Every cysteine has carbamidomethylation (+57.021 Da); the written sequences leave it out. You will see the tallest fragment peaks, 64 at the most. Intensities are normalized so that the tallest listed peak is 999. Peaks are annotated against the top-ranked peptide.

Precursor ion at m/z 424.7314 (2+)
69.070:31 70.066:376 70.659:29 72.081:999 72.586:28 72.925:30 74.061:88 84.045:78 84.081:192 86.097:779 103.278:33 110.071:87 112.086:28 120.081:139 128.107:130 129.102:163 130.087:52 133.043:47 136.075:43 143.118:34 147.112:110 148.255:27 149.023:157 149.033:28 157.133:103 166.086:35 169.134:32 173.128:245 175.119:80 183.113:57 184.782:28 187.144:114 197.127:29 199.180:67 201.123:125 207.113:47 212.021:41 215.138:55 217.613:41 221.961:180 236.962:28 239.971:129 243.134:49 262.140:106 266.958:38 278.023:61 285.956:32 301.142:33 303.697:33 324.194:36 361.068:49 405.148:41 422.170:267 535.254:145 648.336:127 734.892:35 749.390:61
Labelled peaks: 147.112 y1, 262.140 y2, 422.170 y3, 535.254 y4, 648.336 y5, 749.390 y6, 201.123 b2, 129.102 y1-H2O, 130.087 y1-NH3, 405.148 y3-NH3, 183.113 b2-H2O, 173.128 a2, 187.144 internal-TI-CO, 197.127 internal-TI-H2O, 215.138 internal-TI, 72.081 immonium V, 74.061 immonium T, 84.081 immonium K-NH3, 86.097 immonium L/I, 133.043 immonium C(cam)
Candidates, best first: {"VTILCDK": "confident, 99%"}
Formula: C36H65N9O12S
Explained intensity: 61%
Bond coverage: 6 of 6
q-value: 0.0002
Order taken from the database: none

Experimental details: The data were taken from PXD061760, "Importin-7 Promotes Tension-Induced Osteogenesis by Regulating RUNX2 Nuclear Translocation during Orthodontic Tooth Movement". Species of origin: Rattus norvegicus. Proteins were digested with trypsin. Instrument = Q Exactive. Fragment peaks have been charge-reduced to 1+ wherever their charge could be determined.